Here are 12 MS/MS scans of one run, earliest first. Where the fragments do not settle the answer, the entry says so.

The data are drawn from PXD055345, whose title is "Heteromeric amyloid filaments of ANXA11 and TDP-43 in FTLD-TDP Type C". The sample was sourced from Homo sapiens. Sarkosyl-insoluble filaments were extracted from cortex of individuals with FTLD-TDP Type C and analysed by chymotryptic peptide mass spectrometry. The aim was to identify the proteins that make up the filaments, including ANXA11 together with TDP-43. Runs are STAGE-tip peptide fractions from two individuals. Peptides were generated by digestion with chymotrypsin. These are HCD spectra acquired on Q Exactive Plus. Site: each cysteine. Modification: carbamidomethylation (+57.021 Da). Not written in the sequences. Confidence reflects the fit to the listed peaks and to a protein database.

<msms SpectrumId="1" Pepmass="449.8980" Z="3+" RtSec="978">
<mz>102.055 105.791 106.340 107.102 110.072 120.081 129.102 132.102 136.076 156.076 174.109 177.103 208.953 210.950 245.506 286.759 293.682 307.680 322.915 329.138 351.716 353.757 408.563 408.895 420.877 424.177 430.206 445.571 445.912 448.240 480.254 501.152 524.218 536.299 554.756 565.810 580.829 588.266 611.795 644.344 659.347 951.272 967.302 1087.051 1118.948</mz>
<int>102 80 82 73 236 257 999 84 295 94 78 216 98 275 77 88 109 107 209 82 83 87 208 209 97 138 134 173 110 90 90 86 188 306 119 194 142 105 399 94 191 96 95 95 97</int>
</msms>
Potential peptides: unidentified

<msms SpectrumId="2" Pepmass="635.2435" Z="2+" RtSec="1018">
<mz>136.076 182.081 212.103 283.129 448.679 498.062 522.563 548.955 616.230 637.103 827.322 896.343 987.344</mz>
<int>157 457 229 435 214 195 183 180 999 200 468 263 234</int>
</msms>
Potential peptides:
1. RDDNDPNCTY, 90%
Peak annotations: 136.08 Y immonium, 182.08 y1, 212.10 internal PN, 283.13 y2, 616.23 b5, 827.32 b7, 987.34 b8

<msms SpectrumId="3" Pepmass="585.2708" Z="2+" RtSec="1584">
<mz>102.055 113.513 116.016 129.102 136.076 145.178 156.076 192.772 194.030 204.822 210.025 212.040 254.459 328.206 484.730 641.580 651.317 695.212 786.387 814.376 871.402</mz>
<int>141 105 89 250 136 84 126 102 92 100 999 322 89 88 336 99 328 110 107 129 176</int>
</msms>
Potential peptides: no confident match

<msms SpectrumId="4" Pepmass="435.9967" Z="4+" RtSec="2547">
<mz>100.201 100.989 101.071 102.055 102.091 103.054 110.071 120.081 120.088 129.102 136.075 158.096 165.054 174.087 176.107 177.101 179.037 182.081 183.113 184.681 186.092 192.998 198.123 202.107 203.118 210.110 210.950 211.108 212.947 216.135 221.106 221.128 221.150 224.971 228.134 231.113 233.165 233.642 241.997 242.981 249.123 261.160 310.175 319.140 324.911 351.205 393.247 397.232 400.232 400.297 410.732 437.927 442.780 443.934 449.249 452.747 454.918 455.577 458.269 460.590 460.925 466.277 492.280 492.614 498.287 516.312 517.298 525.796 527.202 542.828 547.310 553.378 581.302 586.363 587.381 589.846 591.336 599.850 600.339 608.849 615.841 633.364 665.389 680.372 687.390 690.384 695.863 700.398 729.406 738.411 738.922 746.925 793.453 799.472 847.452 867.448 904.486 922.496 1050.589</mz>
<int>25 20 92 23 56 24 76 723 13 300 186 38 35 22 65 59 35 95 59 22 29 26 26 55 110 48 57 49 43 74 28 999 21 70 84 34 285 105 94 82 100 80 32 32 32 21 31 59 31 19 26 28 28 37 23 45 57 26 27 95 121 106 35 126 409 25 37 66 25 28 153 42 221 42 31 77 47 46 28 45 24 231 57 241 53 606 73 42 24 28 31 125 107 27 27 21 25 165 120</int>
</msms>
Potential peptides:
1. TFLNSKKEIVDRKY, 99%
Peak annotations: 102.06 E immonium, 120.08 F immonium, 136.08 Y immonium, 182.08 y1, 198.12 internal SK-H2O, 216.14 internal SK, 221.13 a2, 228.13 internal LN, 231.11 b2-H2O, 233.17 internal FL-CO, 233.64 y3^2, 249.12 b2, 261.16 internal FL, 310.18 y2, 397.23 y6^2, 400.23 internal DRK, 410.73 y13^4, 449.25 y3-NH3, 452.75 y7-H2O^2, 458.27 internal NSKK, 460.59 y11^3, 460.93 y11^3+i, 466.28 y3, 498.29 y12^3, 525.80 y8^2, 547.31 y13^3, 581.30 y4, 589.85 y9^2, 633.36 y10^2, 680.37 y5, 690.38 y11^2, 738.41 y12-NH3^2, 746.93 y12^2, 793.45 y6, 904.49 y7-H2O, 922.50 y7, 1050.59 y8

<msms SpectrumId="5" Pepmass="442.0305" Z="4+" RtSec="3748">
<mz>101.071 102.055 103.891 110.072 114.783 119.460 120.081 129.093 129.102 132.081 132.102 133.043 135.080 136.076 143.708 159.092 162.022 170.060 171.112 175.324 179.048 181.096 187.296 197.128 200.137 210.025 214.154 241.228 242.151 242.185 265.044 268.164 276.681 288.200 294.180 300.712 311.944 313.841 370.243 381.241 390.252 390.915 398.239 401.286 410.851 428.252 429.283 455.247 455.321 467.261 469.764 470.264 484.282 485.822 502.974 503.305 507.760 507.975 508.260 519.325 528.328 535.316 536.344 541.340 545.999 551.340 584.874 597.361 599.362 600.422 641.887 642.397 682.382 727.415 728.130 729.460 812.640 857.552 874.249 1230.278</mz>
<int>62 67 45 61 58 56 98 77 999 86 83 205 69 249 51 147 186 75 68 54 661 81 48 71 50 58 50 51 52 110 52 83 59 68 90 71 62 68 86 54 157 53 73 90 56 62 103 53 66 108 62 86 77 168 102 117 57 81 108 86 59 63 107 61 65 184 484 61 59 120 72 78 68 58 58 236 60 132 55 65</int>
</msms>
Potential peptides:
1. IKQLNPTLKEAKIRL, 99%
Peak annotations: 101.07 Q immonium, 102.06 E immonium, 132.10 y1, 242.19 b2, 288.20 y2, 300.71 y5^2, 370.24 b3, 390.25 y10^3, 398.24 b7^2, 401.29 y3, 429.28 y7^2, 484.28 internal KQLN, 485.82 y8^2, 536.34 y9^2, 551.34 y14^3, 584.87 y10^2, 597.36 b5, 600.42 y5, 641.89 y11^2, 729.46 y6, 857.55 y7

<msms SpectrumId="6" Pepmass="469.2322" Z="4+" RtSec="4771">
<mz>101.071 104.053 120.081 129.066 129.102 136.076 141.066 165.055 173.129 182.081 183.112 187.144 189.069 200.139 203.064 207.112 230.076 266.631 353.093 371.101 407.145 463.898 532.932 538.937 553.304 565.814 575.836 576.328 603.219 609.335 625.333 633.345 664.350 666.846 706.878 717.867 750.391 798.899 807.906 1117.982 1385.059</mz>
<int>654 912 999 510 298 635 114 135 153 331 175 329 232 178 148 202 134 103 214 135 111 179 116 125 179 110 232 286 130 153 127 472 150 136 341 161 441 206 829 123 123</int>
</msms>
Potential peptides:
1. MGADSFDNIKRKLDTY, 90%
Peak annotations: 101.07 internal GA-CO, 104.05 M immonium, 120.08 F immonium, 129.07 internal GA, 136.08 Y immonium, 182.08 y1, 189.07 b2, 203.06 internal DS, 230.08 internal DN, 538.94 y13^3, 575.84 y9^2, 633.35 y10^2, 706.88 y11^2, 750.39 y12^2, 798.90 y13-H2O^2, 807.91 y13^2

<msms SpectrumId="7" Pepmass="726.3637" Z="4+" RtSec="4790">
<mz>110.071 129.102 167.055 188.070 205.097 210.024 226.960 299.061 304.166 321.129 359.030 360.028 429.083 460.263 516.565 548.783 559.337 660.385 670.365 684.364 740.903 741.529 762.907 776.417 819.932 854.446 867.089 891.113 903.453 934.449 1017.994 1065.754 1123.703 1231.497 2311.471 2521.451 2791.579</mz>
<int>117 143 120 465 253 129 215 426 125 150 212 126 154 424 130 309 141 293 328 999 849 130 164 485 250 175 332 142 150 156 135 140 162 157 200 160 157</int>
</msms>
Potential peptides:
1. VRMVRPNQDGTLIASCSNDQTVRVW, 90%
Peak annotations: 205.10 y1, 304.17 y2, 460.26 y3, 548.78 b9^2, 559.34 y4, 660.39 y5, 684.36 b12^2, 740.90 b13^2, 776.42 b14^2, 819.93 b15^2, 867.09 b23^3, 903.45 y7, 934.45 b17-H2O^2

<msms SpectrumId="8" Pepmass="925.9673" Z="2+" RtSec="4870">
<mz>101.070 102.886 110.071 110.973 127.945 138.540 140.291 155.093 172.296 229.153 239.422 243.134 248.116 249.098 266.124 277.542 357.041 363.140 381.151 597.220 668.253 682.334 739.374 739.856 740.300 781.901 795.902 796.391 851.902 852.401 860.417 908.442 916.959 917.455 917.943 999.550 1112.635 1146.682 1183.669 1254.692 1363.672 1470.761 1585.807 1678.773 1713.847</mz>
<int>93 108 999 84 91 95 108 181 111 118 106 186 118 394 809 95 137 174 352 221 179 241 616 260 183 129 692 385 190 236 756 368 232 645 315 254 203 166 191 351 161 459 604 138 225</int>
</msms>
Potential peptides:
1. HQDSEAAINRQINLEL, 99%
Peak annotations: 101.07 Q immonium, 110.07 H immonium, 243.13 y2-H2O, 248.12 b2-H2O, 249.10 b2-NH3, 266.12 b2, 363.14 b3-H2O, 381.15 b3, 597.22 b5, 668.25 b6, 682.33 b12^2, 739.37 b13^2, 795.90 b14^2, 851.90 b15-NH3^2, 852.40 b8, 860.42 b15^2, 916.96 prec-H2O^2, 917.46 prec-NH3^2, 999.55 y8, 1112.64 y9, 1183.67 y10, 1254.69 y11, 1363.67 b12, 1470.76 y13, 1585.81 y14, 1713.85 y15

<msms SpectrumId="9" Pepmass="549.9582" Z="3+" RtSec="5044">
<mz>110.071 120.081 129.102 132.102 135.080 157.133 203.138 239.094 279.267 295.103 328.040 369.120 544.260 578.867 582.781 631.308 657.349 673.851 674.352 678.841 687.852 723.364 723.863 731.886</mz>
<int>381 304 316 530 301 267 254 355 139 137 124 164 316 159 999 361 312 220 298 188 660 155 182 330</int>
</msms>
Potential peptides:
1. RAANMIPAHDSPLAAL, 90%
Peak annotations: 110.07 H immonium, 132.10 y1, 203.14 y2, 544.26 b5, 582.78 b11^2, 631.31 b12^2, 657.35 b6, 678.84 b13-H2O^2, 687.85 b13^2, 723.36 b14^2, 723.86 b14^2+i

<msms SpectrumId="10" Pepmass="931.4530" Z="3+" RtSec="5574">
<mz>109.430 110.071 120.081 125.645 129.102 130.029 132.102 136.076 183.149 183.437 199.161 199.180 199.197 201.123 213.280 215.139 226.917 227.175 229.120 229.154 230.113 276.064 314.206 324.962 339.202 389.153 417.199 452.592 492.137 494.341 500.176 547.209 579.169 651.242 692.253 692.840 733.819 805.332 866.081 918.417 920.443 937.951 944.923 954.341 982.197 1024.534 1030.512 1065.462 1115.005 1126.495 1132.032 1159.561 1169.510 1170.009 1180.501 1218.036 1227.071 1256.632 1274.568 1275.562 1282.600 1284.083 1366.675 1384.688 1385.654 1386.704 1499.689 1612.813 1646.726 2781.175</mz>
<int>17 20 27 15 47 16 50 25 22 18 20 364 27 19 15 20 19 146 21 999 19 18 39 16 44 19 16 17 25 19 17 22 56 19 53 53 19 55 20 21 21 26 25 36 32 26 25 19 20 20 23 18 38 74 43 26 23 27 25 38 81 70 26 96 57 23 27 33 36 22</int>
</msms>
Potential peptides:
1. LLSSECDIFDPEQKKVAQDMTQPL, 90%
Peak annotations: 120.08 F immonium, 132.10 y1, 199.18 a2, 201.12 internal LS, 227.18 b2, 229.15 y2, 230.11 internal TQ, 276.06 internal CD, 314.21 b3, 339.20 y3-H2O, 492.14 internal SECD, 805.33 b7, 918.42 b8, 937.95 y16^2, 1132.03 y19^2, 1159.56 b20-NH3^2, 1180.50 b10, 1274.57 y22-H2O^2, 1282.60 b22^2, 1386.70 y12, 1612.81 y14

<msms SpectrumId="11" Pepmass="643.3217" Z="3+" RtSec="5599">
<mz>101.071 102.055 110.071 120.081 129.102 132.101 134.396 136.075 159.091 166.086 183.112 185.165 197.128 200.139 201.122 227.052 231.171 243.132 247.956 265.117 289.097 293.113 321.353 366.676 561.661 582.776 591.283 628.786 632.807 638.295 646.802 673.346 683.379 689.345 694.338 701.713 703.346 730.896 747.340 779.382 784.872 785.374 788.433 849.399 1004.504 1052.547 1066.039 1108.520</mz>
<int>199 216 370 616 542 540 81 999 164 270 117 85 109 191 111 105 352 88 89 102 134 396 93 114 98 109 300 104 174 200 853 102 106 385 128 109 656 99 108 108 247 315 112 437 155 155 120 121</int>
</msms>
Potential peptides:
1. KDRFQLTDCQIYEVL, 99%
Peak annotations: 101.07 Q immonium, 102.06 E immonium, 120.08 F immonium, 132.10 y1, 136.08 Y immonium, 231.17 y2, 265.12 internal YE-CO, 289.10 internal CQ, 293.11 internal YE, 582.78 b9^2, 638.30 b10-NH3^2, 646.80 b10^2, 694.34 b11-H2O^2, 703.35 b11^2, 784.87 b12^2, 785.37 b12^2+i, 788.43 b6, 849.40 b13^2, 1004.50 b8

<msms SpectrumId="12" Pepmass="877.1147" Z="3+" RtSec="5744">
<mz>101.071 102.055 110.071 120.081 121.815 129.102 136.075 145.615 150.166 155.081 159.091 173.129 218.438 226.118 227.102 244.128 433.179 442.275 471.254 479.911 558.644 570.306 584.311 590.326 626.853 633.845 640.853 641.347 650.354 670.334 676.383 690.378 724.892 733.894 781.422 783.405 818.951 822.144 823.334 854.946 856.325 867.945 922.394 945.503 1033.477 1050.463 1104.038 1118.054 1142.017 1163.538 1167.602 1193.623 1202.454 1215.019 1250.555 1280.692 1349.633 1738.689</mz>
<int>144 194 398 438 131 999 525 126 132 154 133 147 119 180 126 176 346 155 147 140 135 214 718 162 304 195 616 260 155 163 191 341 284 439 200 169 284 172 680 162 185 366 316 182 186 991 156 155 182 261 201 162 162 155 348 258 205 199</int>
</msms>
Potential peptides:
1. DKNISPRENILVSLGAVGEGFHNY, 90%
Peak annotations: 102.06 E immonium, 110.07 H immonium, 120.08 F immonium, 136.08 Y immonium, 226.12 b2-H2O, 227.10 b2-NH3, 244.13 b2, 433.18 y3, 471.25 b4, 584.31 b10^2, 640.85 b11^2, 690.38 b12^2, 724.89 b13-H2O^2, 733.89 b13^2, 781.42 b14-H2O^2, 818.95 b15^2, 823.33 y7, 922.39 y8, 1050.46 y10, 1163.54 y11, 1167.60 b10, 1193.62 y22^2, 1250.56 y12, 1280.69 b11, 1349.63 y13